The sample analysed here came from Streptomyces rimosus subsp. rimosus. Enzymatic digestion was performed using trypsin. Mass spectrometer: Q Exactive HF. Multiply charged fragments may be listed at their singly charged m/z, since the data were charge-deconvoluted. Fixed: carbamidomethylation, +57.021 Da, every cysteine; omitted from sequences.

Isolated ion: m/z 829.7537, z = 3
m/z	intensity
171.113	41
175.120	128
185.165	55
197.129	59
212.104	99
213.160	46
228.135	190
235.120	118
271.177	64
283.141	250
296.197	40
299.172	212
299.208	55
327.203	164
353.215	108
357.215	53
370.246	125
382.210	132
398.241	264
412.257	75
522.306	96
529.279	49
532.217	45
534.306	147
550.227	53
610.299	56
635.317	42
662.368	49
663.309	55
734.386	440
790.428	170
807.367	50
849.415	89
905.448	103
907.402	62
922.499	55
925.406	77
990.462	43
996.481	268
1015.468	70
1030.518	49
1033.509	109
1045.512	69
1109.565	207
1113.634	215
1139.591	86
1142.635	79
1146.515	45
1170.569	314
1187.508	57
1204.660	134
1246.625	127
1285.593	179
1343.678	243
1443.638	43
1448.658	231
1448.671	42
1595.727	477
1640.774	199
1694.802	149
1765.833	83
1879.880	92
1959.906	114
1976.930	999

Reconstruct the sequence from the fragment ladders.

Precursor m/z 829.7537, charge 3+, neutral mass 2486.239 Da.

Reading the y ions from the C-terminus, with water plus a proton (19.018) as the start:
y1 175.120: +156.102 = R
y? 534.306: +359.186 = a stretch of undetermined residues
y? 662.368: +128.062 = a gap (could be Q, or A + G, in either order)
y? 790.428: +128.060 = Q
y? 905.448: +115.020 = D
y? 1033.509: +128.061 = Q
y? 1170.569: +137.060 = H
y? 1285.593: +115.024 = D
y? 1448.658: +163.065 = Y
y? 1595.727: +147.069 = F
y? 1694.802: +99.075 = V
y? 1765.833: +71.031 = A
y? 1879.880: +114.047 = N
y? 1976.930: +97.050 = P
Between the last y ion and the whole peptide (MH+): 510.32 = a stretch of undetermined residues

Reading the b ions from the N-terminus, with a proton (1.007) as the start:
b? 228.135: +227.128 = a gap (could be A + R, or L/I + N, or Q + V, in either order)
b? 327.203: +99.068 = V
b? 398.241: +71.038 = A

Joining the ladders at b 398.241 and y 1976.930: 113.08 = L/I

Partial sequence: <gap 227.128>VALPNAVFYDHQDQ<gap 128.062><gap 359.186>R. L stands for leucine or isoleucine, which have the same mass.

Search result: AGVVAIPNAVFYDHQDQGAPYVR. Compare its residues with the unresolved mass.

227.128: AGV, 227.127 by calculation
128.062: GA, 128.059 by calculation
359.186: PYV, 359.185 by calculation
Whole peptide: calculated 2486.234 Da, measured 2486.239.

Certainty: 99%
Peaks accounted for: {"171.113": "VA internal", "175.120": "y1", "212.104": "PN internal", "228.135": "b3", "283.141": "PNA internal", "299.208": "a4", "327.203": "b4", "370.246": "a5", "382.210": "PNAV internal", "398.241": "b5", "529.279": "PNAVF internal", "534.306": "y4", "662.368": "y6", "790.428": "y7", "849.415": "b16²⁺", "905.448": "y8", "1033.509": "y9", "1045.512": "y18²⁺", "1170.569": "y10", "1285.593": "y11", "1448.658": "y12", "1595.727": "y13", "1694.802": "y14", "1765.833": "y15", "1879.880": "y16", "1959.906": "y17-NH3", "1976.930": "y17"}